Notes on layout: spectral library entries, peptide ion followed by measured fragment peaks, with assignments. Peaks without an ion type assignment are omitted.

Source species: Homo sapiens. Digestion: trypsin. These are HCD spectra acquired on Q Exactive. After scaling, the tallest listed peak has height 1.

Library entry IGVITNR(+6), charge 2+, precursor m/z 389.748
129.1026 : 0.033 = GV-28 internal
143.1183 : 0.052 = a2
157.0977 : 0.016 = GV internal
164.1129 : 0.024 = y1-17
171.1132 : 0.213 = b2
181.1394 : 0.115 = y1
185.1652 : 0.080 = VI-28 internal
213.1603 : 0.023 = VI internal
215.1385 : 0.011 = IT internal
216.0983 : 0.019 = TN internal
255.1613 : 0.012 = y4^2
270.1818 : 0.090 = b3
278.1559 : 0.064 = y2-17
295.1829 : 0.034 = y2
371.2308 : 0.011 = GVIT internal
379.2036 : 0.072 = y3-17
396.2307 : 0.349 = y3
491.3040 : 0.021 = y4-18
492.2887 : 0.034 = y4-17
509.3148 : 0.518 = y4
608.3832 : 0.224 = y5
647.3929 : 0.016 = y6-18
648.3792 : 0.032 = y6-17
665.4045 : 1.000 = y6
Chance of being right: 0.99

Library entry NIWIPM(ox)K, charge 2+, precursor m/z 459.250
129.1021 : 0.044 = y1-18
147.1131 : 0.046 = y1
159.0921 : 0.185 = imm(W)
183.1495 : 0.107 = IP-28 internal
200.1397 : 1.000 = a2
211.1457 : 0.077 = IP internal
228.1344 : 0.112 = b2
245.0959 : 0.123 = PM(ox) internal
294.1487 : 0.088 = y2
327.2029 : 0.232 = y3-64
373.1893 : 0.050 = y3-18
391.2017 : 0.954 = y3
440.2888 : 0.049 = y4-64
504.2873 : 0.088 = y4
690.3630 : 0.061 = y5
Chance of being right: 0.99

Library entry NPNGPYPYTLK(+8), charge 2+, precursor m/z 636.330
137.1168 : 0.149 = y1-18
155.1274 : 0.295 = y1
184.1088 : 0.153 = a2
194.0931 : 0.069 = b2-18
195.0770 : 0.338 = b2-17
212.1036 : 0.393 = b2
233.1294 : 0.153 = PY-28 internal
261.1240 : 0.093 = PY internal
268.2119 : 0.148 = y2
269.1251 : 0.089 = PNG internal
309.1196 : 0.189 = b3-17
318.1458 : 0.061 = GPY internal
326.1456 : 0.060 = b3
344.1615 : 0.115 = PYT-18 internal
362.1720 : 0.145 = PYT internal
366.1406 : 0.074 = b4-17
369.2599 : 0.208 = y3
445.2494 : 0.083 = y7^2
570.7973 : 0.098 = y10-17^2
579.3097 : 0.091 = y10^2
629.3764 : 1.000 = y5
792.4394 : 0.124 = y6
889.4944 : 0.275 = y7
946.5156 : 0.460 = y8
1043.5288 : 0.078 = y9-17
1060.5576 : 0.198 = y9
Chance of being right: 0.99

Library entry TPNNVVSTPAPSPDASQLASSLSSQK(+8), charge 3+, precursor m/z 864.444
155.1278 : 0.378 = y1
157.0974 : 0.236 = PS-28 internal
185.0928 : 0.625 = PS internal
284.1252 : 0.343 = PDA internal
370.2163 : 0.525 = y3
397.1693 : 0.275 = PSPD internal
457.2493 : 0.370 = y4
526.2612 : 0.546 = b5
570.3318 : 0.300 = y5
625.3333 : 0.367 = b6
657.3600 : 0.355 = y6
713.8629 : 0.690 = y14^2
744.3951 : 0.557 = y7
797.4134 : 0.374 = y8-18
815.4315 : 1.000 = y8
928.5110 : 0.653 = y9
981.5021 : 0.333 = b10
1143.6045 : 0.405 = y11
1329.6805 : 0.341 = y13
1426.7290 : 0.373 = y14
Chance of being right: 0.99